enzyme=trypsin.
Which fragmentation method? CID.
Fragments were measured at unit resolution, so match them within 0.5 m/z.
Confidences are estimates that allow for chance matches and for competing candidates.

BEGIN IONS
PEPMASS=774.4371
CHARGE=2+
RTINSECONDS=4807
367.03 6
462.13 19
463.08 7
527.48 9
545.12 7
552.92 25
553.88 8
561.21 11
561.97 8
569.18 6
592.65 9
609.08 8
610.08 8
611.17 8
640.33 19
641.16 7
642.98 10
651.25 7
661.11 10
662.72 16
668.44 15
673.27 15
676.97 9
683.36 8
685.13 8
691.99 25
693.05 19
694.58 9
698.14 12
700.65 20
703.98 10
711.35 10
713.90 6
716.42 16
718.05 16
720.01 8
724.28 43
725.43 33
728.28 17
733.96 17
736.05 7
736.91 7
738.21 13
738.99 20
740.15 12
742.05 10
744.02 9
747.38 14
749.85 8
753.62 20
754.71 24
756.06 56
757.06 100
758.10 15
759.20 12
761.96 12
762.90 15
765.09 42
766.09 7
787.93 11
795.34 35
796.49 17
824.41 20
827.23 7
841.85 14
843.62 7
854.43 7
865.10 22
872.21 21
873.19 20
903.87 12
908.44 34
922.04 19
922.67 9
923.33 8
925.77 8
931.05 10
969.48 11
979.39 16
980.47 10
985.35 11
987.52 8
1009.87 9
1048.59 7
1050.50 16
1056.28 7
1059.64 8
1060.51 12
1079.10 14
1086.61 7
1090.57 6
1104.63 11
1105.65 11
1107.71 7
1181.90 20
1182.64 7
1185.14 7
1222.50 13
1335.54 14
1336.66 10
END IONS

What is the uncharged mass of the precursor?
First m/z − 1.00728, then × 2: 1546.860 Da.

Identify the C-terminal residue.
Lysine, written K.

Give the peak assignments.
y_4: 462.13
y_4 M+1: 463.08
y_5: 561.21
b_5: 569.18
b_6: 640.33
b_6 M+1: 641.16
y_12 2+: 668.44
y_13 2+: 718.05
y_6: 724.28
precursor-H2O 2+: 765.09
y_7: 795.34
y_7 M+1: 796.49
b_8: 824.41
y_8: 908.44
b_9-H2O: 969.48
y_9: 979.39
y_9 M+1: 980.47
b_9: 987.52
b_10: 1086.61
y_10-NH3: 1090.57
y_11: 1222.50
y_12: 1335.54
y_12 M+1: 1336.66

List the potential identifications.
IVIDQALAYVDSLK
How sure: almost certain, 99%

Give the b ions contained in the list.
b5, b6, b8, b9 and b10.